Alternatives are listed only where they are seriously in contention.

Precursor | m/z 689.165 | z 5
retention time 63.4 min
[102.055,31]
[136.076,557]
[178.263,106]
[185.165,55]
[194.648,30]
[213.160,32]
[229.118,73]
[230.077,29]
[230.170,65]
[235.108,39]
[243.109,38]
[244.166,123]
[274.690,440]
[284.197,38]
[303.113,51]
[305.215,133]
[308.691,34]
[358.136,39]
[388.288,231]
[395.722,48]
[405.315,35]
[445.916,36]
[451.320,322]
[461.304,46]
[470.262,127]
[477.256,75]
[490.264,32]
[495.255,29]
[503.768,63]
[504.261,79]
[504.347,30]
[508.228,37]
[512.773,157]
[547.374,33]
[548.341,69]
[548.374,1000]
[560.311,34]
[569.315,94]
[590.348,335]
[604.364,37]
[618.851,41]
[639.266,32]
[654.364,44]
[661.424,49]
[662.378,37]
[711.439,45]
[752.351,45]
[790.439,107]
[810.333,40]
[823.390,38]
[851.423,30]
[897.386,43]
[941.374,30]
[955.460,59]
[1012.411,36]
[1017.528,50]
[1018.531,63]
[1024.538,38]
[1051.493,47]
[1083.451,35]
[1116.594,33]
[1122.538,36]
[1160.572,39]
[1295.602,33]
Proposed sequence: [+304.2071]-KDGGQYALVAAC[+57.0215]AAGGQGHAMIVEAYPK[+304.2071]
Confidence: strong, 85%
Lower-ranked matches: something unlisted [very weak, 15%]
Monoisotopic mass: 3440.7830 Da | Explained intensity: 65% | Bonds covered: 11 of 27 | Neutral mass: 3440.789 Da
Fragment ions:
[102.055,31] immonium E
[136.076,557] immonium Y
[178.263,106] ?
[185.165,55] LV-28 internal
[194.648,30] ?
[213.160,32] LV internal
[229.118,73] VE internal
[230.077,29] DGG internal
[230.170,65] ?
[235.108,39] YA internal
[243.109,38] GGQ internal
[244.166,123] ?
[274.690,440] y2(2+)
[284.197,38] ALV internal
[303.113,51] AAC[+57.0215] internal
[305.215,133] cleaved tag
[308.691,34] ?
[358.136,39] DGGQ internal
[388.288,231] ?
[395.722,48] b5(2+)
[405.315,35] a1
[445.916,36] ?
[451.320,322] y1
[461.304,46] ?
[470.262,127] ?
[477.256,75] b6(2+)
[490.264,32] ?
[495.255,29] ?
[503.768,63] b7-18(2+)
[504.261,79] b7-17(2+)
[504.347,30] ?
[508.228,37] ?
[512.773,157] b7(2+)
[547.374,33] ?
[548.341,69] b2
[548.374,1000] y2
[560.311,34] b8-18(2+)
[569.315,94] b8(2+)
[590.348,335] ?
[604.364,37] ?
[618.851,41] b9(2+)
[639.266,32] ?
[654.364,44] b10(2+)
[661.424,49] ?
[662.378,37] b4
[711.439,45] y3
[752.351,45] ?
[790.439,107] b5
[810.333,40] ?
[823.390,38] ?
[851.423,30] ?
[897.386,43] ?
[941.374,30] ?
[955.460,59] ?
[1012.411,36] ?
[1017.528,50] ?
[1018.531,63] ?
[1024.538,38] b7
[1051.493,47] ?
[1083.451,35] ?
[1116.594,33] ?
[1122.538,36] ?
[1160.572,39] ?
[1295.602,33] ?

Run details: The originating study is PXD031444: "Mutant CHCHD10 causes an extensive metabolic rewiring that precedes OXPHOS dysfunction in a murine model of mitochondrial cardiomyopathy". The sample is from Mus musculus. Sample details: material: heart. Digestion was done with trypsin. Fragmentation was carried out by HCD, with Orbitrap Fusion Lumos as the instrument.